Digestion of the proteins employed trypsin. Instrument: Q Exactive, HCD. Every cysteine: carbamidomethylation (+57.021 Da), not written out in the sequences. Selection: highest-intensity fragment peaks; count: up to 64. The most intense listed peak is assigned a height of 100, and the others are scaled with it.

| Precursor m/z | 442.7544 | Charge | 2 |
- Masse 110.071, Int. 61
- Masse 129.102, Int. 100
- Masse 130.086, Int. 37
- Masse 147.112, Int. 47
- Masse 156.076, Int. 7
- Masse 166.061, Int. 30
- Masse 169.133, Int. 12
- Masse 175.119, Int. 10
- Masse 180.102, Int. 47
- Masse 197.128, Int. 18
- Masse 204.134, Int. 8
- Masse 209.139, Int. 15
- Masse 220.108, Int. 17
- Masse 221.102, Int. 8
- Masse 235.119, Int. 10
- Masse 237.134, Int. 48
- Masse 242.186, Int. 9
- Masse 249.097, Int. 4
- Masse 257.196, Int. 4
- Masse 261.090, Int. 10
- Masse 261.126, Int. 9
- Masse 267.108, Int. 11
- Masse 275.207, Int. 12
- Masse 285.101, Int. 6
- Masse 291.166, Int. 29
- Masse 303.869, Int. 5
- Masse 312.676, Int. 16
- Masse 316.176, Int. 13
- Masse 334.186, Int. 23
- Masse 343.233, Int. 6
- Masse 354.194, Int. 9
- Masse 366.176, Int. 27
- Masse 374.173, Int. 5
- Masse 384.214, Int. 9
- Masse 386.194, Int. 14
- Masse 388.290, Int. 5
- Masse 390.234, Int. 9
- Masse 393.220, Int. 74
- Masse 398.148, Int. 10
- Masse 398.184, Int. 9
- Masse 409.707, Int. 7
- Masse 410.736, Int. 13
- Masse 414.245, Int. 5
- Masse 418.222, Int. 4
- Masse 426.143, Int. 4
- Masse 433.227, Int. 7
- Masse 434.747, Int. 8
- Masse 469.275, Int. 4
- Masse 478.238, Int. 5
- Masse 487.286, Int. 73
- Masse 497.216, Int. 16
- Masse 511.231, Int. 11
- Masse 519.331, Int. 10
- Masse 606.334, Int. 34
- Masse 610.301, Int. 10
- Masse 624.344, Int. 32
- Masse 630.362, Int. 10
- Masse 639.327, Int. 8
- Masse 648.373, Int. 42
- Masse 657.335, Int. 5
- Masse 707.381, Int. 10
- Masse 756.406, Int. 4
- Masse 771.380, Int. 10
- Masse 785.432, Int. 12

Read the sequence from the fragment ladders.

Precursor at m/z 442.7544 and 2+, hence neutral mass 883.494 Da.

y ladder, read from the C-terminal end, beginning with water plus a proton (19.018):
y1 147.112: +128.094 = K
y2 275.207: +128.095 = K
y3 388.290: +113.083 = L/I
y4 519.331: +131.041 = M
y5 648.373: +129.042 = E
y6 785.432: +137.059 = H
Difference between MH+ and the last y ion: 99.07 = V

The b-ion series, read from the N-terminus, with a start of 1.007 (one proton):
b2 237.134: +236.127 = possibly H + V
b3 366.176: +129.042 = E
b4 497.216: +131.040 = M
b5 610.301: +113.085 = L/I
Gap between the last b ion and the whole peptide (MH+, less water): 256.19 = possibly K + K

This spectrum was matched to VHEMLKK, which has a computed mass of 883.495 Da. Note that the steps do not separate L from I.

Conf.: 0.99
Annotation:
* 110.071 = imm H
* 129.102 = y1-H2O+
* 130.086 = y1-NH3+
* 147.112 = y1+
* 209.139 = a2+
* 237.134 = b2+
* 257.196 = y2-H2O+
* 275.207 = y2+
* 316.176 = y5-NH3++
* 366.176 = b3+
* 374.173 = internal EML
* 384.214 = y6-H2O++
* 388.290 = y3+
* 393.220 = y6++
* 398.148 = internal HEM
* 497.216 = b4+
* 511.231 = internal HEML
* 519.331 = y4+
* 610.301 = b5+
* 630.362 = y5-H2O+
* 648.373 = y5+
* 785.432 = y6+